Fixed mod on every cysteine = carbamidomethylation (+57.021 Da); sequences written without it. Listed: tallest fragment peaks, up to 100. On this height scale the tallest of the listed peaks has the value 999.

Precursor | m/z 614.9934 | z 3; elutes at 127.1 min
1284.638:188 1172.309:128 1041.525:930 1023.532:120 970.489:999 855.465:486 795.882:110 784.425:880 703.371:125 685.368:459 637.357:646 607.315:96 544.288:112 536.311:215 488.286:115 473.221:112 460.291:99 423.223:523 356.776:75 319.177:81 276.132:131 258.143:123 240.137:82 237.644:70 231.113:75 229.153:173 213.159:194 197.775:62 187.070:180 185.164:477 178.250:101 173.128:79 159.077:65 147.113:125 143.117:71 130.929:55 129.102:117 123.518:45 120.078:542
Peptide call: VLAGFAGSVADAFTLFEK - near certain, 99%
Modifications: none | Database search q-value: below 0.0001 | From protein: ATP-dependent protease subunit HslV (hslV, P65796) | Position in protein: 51-68 | Precursor neutral mass: 1841.958 Da
Fragment matches: y1 = 147.113, y3 = 423.223, y4 = 536.311, y5 = 637.357, y5++ = 319.177, y6 = 784.425, y7 = 855.465, y8 = 970.489, y9 = 1041.525, y12 = 1284.638, b2 = 213.159, b5 = 488.286, b8 = 703.371, y1-H2O = 129.102, y2-H2O = 258.143, y9-H2O = 1023.532, b8-H2O = 685.368, a2 = 185.164, a5 = 460.291, int. AD-CO = 159.077, int. AD = 187.070, int. AGF = 276.132

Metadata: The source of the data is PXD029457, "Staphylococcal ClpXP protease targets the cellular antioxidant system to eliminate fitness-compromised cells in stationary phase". The sample comes from Staphylococcus aureus. The protein sample was treated with trypsin for digestion. Instrument | Orbitrap Fusion Lumos.